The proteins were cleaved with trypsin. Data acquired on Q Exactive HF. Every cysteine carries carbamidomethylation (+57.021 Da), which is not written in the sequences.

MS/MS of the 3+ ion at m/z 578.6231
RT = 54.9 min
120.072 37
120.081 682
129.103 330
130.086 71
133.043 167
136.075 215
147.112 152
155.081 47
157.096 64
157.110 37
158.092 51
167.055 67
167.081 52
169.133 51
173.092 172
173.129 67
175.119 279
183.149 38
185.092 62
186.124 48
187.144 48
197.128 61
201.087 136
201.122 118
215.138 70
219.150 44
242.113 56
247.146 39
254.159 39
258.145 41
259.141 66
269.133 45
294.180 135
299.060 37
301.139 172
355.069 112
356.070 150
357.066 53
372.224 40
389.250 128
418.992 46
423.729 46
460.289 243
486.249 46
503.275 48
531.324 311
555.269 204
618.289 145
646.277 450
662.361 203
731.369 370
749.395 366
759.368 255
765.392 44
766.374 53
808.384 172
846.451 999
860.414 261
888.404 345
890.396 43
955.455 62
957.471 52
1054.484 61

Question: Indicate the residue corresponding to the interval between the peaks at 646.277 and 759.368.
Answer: Taking the difference yields 113.091, in agreement with leucine or isoleucine (L/I), residue mass 113.084.

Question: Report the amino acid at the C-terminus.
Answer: It is arginine (R).

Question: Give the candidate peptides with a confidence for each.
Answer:
  RPMTCIEPSMAALTR (confident, 99%)

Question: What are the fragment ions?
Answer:
mz,ion
133.043,imm(C(cam))
157.096,internal PS-28
157.110,y1-18
158.092,y1-17
167.081,internal PS-18
175.119,y1
185.092,internal PS
186.124,y3-18^2+
187.144,internal LT-28
197.128,internal LT-18
215.138,internal LT
254.159,b2
259.141,y2-17
372.224,y3-17
389.250,y3
423.729,y8^2+
460.289,y4
486.249,b4
531.324,y5
618.289,a5
646.277,b5
662.361,y6
731.369,a6
749.395,y7
759.368,b6
846.451,y8
860.414,a7
888.404,b7
957.471,y9-18
1054.484,b9-18

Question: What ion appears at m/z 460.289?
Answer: The ion at m/z 460.289 is y4, corresponding to the last 4 residues (ALTR), charge 1+.